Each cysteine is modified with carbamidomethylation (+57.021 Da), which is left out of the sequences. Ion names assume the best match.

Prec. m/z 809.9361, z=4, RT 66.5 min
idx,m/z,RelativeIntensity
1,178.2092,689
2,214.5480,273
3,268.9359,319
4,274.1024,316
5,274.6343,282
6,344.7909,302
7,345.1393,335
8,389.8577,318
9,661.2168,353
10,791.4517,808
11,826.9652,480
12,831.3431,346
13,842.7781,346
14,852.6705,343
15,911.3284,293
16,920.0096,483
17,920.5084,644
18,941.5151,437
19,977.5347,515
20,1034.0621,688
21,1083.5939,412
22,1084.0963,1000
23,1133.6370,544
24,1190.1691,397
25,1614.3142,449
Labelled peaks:
m/z 791.4517: y14++
m/z 826.9652: y15++
m/z 920.0096: y16++
m/z 977.5347: y17++
m/z 1034.0621: y18++
m/z 1083.5939: y19++
m/z 274.1024: b3+
m/z 345.1393: b4+
m/z 920.5084: y16++ isotope
m/z 1084.0963: y19++ isotope
Top hit: ASDAASLDGALVVLDWAPHRPNGPLPNLLTR - probable
Modified residues: none; Molecular formula: C144H230N42O43; Precursor error: +1.6 ppm; Share of listed intensity explained: 50%; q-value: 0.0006; Order not fixed by the main ion series: A1-D3, A5-V12, P18-R31

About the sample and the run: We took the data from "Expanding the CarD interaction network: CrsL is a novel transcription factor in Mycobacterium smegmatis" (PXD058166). Source species: Mycolicibacterium smegmatis. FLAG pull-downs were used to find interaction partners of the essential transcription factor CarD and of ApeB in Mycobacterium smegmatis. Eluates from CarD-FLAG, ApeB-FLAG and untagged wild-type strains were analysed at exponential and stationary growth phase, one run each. Sample conditions: material: cells; genotype: CarD-FLAG; treatment: anhydrotetracycline induction; dose: 1 ng/mL anhydrotetracycline; time: exponential phase (6 h); medium: Middlebrook 7H9 with 0.2% glycerol and 0.05% Tween 80; extract: anti-FLAG immunoprecipitation eluate. The protein sample was treated with trypsin for digestion. The peptide ions were fragmented by HCD; the mass spectrometer was Orbitrap Fusion Lumos.